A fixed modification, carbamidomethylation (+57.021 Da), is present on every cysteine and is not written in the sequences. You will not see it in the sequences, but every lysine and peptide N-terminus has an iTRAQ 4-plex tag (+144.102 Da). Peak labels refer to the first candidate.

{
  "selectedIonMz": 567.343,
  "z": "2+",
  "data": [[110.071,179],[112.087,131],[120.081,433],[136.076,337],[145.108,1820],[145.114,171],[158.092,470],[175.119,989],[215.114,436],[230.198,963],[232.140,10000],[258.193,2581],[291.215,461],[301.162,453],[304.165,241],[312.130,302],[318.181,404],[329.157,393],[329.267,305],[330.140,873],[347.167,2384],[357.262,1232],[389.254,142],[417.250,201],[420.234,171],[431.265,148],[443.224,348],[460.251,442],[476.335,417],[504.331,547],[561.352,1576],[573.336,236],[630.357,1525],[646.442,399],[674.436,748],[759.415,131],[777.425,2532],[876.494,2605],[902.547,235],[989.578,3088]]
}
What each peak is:
imm R-NH3	112.087
imm F	120.081
cleaved tag	145.108
y1-NH3	158.092
y1	175.119
y2-NH3	215.114
a1	230.198
y2	232.140
b1	258.193
VFG internal	304.165
FGL internal	318.181
y3-H2O	329.157
a2	329.267
y3-NH3	330.140
y3	347.167
b2	357.262
VFGL internal	417.250
FGLL internal	431.265
y4-NH3	443.224
y4	460.251
a3	476.335
b3	504.331
b4	561.352
y5	573.336
y6	630.357
a5	646.442
b5	674.436
y7	777.425
y8	876.494
b7	902.547
Top hit: LVFGLLN(+0.98)GR [high]
Modified residues: deamidation on N7; Molecular formula: C50[13C]3H88N13[15N]O13; Theoretical neutral mass: 1132.6726 Da; Bonds covered: 8 of 8; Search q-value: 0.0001; Precursor neutral mass: 1132.671 Da; Stretches of unproven order: none

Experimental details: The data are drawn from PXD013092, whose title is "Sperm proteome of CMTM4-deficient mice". Taxonomy: Mus musculus. Conditions of this sample: material: sperm; itraq mix: Cmtm4 knockout and wild type. Digestion: trypsin. Acquisition instrument: Q Exactive.